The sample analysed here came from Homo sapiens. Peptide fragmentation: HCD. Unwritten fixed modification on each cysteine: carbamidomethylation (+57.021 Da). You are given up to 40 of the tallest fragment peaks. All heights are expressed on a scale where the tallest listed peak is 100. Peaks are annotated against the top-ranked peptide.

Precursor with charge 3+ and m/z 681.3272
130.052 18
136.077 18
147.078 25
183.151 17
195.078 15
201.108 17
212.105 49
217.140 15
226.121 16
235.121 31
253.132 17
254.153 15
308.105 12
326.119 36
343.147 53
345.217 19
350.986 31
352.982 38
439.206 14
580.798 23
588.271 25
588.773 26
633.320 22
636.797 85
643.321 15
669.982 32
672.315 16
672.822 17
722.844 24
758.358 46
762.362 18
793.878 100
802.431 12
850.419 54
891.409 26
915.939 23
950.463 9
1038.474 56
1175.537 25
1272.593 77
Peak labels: 633.320 -> y5+, 762.362 -> y6+ +E, 891.409 -> y7+ +E, 1038.474 -> y8+ +F, 1175.537 -> y9+ +H, 588.271 -> y9++, 1272.593 -> y10+ +P, 636.797 -> y10++, 672.315 -> y11++ +A, 722.844 -> y12++ +T, 758.358 -> y13++ +A, 793.878 -> y14++ +A, 850.419 -> y15++ +L, 915.939 -> y16++ +M, 212.105 -> b2+ +NP, 343.147 -> b3+ +M, 195.078 -> b2-NH3+, 326.119 -> b3-NH3+, 439.206 -> b4-NH3+, 235.121 -> internal PH, 588.773 -> y9++ iso1, 672.822 -> y11++ iso1
Proposed peptide: NPMLAATAPHFEESWGQR
Reliability: secure
PTMs: none
Chemical formula: C90H132N26O27S
Calculated monoisotopic mass: 2040.9476 Da
Precursor error: +6.0 ppm
Matched intensity: 71%
Bond coverage: 12 of 17